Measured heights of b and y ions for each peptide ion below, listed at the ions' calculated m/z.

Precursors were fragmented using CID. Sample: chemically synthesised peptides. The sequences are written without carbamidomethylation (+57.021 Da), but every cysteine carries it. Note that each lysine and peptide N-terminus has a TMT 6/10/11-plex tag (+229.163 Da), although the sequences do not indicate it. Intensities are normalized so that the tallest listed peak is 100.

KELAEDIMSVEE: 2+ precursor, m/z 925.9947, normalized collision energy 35
572.834 100 b6 2+
587.428 4 b1
629.376 37 b7 2+
694.897 65 b8 2+
707.328 2 y6
716.471 6 b2
738.413 60 b9 2+
787.947 20 b10 2+
829.555 5 b3
852.468 100 b11 2+
900.592 5 b4
1029.635 6 b5
1144.661 16 b6
1257.745 11 b7
1388.786 8 b8
1475.818 2 b9
1574.886 1 b10

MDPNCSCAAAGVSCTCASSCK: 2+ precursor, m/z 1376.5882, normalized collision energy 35
476.238 88 b2
536.306 7 y2
623.338 9 y3
687.333 5 b4
710.370 15 y4
758.841 1 y12 2+
781.408 10 y5
794.360 3 y13 2+
829.879 1 y14 2+
847.364 10 b5
934.396 6 b6
941.438 18 y6
1033.425 2 y17 2+
1042.486 17 y7
1090.447 2 y18 2+
1094.427 15 b7
1138.973 13 y19 2+
1165.464 29 b8
1196.486 5 y20 2+
1202.516 21 y8
1236.501 43 b9
1289.549 100 y9
1307.538 49 b10
1364.559 7 b11
1388.617 9 y10
1445.638 64 y11
1463.628 45 b12
1516.676 55 y12
1550.660 9 b13
1587.713 29 y13
1658.750 18 y14
1710.691 7 b14
1811.738 4 b15
1818.780 12 y15
1905.812 11 y16
1971.769 5 b16

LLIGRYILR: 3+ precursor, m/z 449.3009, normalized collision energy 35
175.119 24 y1
282.679 2 y4 2+
288.203 13 y2
343.254 21 b1
360.729 3 y5 2+
389.240 3 y6 2+
391.776 50 b5 2+
401.287 17 y3
456.338 39 b2
473.308 14 b6 2+
502.324 19 y8 2+
529.850 50 b7 2+
564.350 50 y4
569.422 19 b3
586.392 100 b8 2+
626.444 9 b4
1058.692 2 b7

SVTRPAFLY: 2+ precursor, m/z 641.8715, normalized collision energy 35
295.165 8 y2
317.202 12 b1
337.213 8 b4 2+
385.740 2 b5 2+
416.271 13 b2
421.258 5 b6 2+
434.240 2 y7 2+
442.234 2 y3
494.793 40 b7 2+
513.271 1 y4
517.318 8 b3
551.335 100 b8 2+
610.324 24 y5
673.419 18 b4
766.425 4 y6
841.509 3 b6
867.472 15 y7
966.541 16 y8
988.578 11 b7
1101.662 4 b8

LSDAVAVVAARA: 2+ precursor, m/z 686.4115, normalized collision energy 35
317.193 2 y3
343.254 16 b1
388.230 4 y4
430.286 8 b2
471.772 1 y10 2+
487.299 6 y5
515.288 3 y11 2+
545.313 94 b3
586.367 10 y6
616.350 20 b4
641.888 50 b11 2+
657.404 19 y7
715.419 22 b5
756.473 18 y8
786.456 43 b6
827.510 100 y9
885.524 36 b7
942.537 12 y10
984.593 16 b8
1029.569 41 y11
1055.630 7 b9
1126.667 4 b10

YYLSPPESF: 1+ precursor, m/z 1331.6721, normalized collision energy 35
393.234 6 b1
479.214 2 y4
556.297 27 b2
576.266 38 y5
663.298 3 y6
669.381 44 b3
756.413 100 b4
853.466 2 b5
939.446 3 y8
1079.561 22 b7
1166.593 25 b8

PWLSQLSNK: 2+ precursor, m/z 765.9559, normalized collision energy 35
376.276 21 y1
490.319 17 y2
513.302 49 b2
577.351 52 y3
602.848 3 y8 2+
626.386 57 b3
690.435 37 y4
713.418 27 b4
818.493 22 y5
841.477 37 b5
905.525 100 y6
954.561 36 b6
1018.609 39 y7
1041.593 15 b7
1155.636 14 b8
1204.689 12 y8

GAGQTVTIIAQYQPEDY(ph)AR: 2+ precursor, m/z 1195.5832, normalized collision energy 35
358.229 3 b2
415.250 3 b3
489.186 24 y3
543.309 12 b4
604.213 14 y4
644.357 17 b5
717.308 8 y11 2+
733.255 7 y5
743.425 34 b6
824.374 1 y13 2+
830.308 100 y6
844.473 38 b7
873.909 2 y14 2+
957.557 49 b8
958.367 16 y7
988.462 4 y16 2+
1016.972 3 y17 2+
1052.491 9 y18 2+
1070.641 74 b9
1121.430 43 y8
1141.678 61 b10
1249.489 3 y9
1269.736 36 b11
1320.526 56 y10
1432.800 29 b12
1433.610 56 y11
1546.694 18 y12
1560.858 76 b13
1647.741 25 y13
1657.911 2 b14
1746.810 6 y14
1786.954 8 b15
1847.858 7 y15
1901.981 16 b16

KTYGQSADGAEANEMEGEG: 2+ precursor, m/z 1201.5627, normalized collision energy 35
522.186 2 y5
587.428 10 b1
651.229 1 y6
683.872 8 b9 2+
688.476 5 b2
719.391 12 b10 2+
765.272 2 y7
783.912 25 b11 2+
819.430 12 b12 2+
836.309 2 y8
851.539 10 b3
876.452 17 b13 2+
908.561 5 b4
940.973 42 b14 2+
965.352 2 y9
1006.493 18 b15 2+
1036.389 18 y10
1071.015 82 b16 2+
1093.410 10 y11
1099.525 20 b17 2+
1123.651 13 b6
1164.047 20 b18 2+
1279.474 1 y13
1309.715 100 b8
1366.737 8 b9
1437.774 16 b10
1551.586 2 y16
1566.816 18 b11
1637.854 11 b12
1751.896 4 b13
1880.939 3 b14